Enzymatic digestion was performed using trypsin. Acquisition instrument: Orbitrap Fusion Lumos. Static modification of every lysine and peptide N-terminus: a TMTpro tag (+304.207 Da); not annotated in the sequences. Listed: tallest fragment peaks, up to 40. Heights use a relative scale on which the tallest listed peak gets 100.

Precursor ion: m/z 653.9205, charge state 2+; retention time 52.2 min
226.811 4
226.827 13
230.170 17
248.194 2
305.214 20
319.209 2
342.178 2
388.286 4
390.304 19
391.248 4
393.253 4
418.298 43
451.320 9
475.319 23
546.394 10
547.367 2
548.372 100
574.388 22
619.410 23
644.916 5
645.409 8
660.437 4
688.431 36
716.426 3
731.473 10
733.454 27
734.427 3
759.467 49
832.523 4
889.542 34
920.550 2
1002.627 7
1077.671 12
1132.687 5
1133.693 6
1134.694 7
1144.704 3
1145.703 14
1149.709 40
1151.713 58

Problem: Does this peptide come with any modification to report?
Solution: No, none.

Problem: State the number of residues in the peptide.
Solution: Residue count: 7.

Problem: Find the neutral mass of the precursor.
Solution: (m/z − 1.00728) × 2 = 1305.826 Da.

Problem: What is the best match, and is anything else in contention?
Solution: IGVNAPK
ID confidence: 0.99
Other contenders: -

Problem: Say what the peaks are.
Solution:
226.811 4 ?
226.827 13 ?
230.170 17 ?
248.194 2 ?
305.214 20 tag ion
319.209 2 ?
342.178 2 int(GVNA)
388.286 4 ?
390.304 19 a1
391.248 4 ?
393.253 4 ?
418.298 43 b1
451.320 9 y1
475.319 23 b2
546.394 10 a3
547.367 2 ?
548.372 100 y2
574.388 22 b3
619.410 23 y3
644.916 5 precursor-18^2
645.409 8 precursor-17^2
660.437 4 a4
688.431 36 b4
716.426 3 y4-17
731.473 10 a5
733.454 27 y4
734.427 3 ?
759.467 49 b5
832.523 4 y5
889.542 34 y6
920.550 2 ?
1002.627 7 ?
1077.671 12 ?
1132.687 5 ?
1133.693 6 ?
1134.694 7 ?
1144.704 3 ?
1145.703 14 ?
1149.709 40 ?
1151.713 58 ?

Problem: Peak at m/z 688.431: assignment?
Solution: That's b4 at m/z 688.431, in other words the first 4 residues (IGVN), charge 1+.

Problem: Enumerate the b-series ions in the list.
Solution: b1, b2, b3, b4 and b5.

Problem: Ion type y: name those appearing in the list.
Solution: y1, y2, y3, y4, y5 and y6.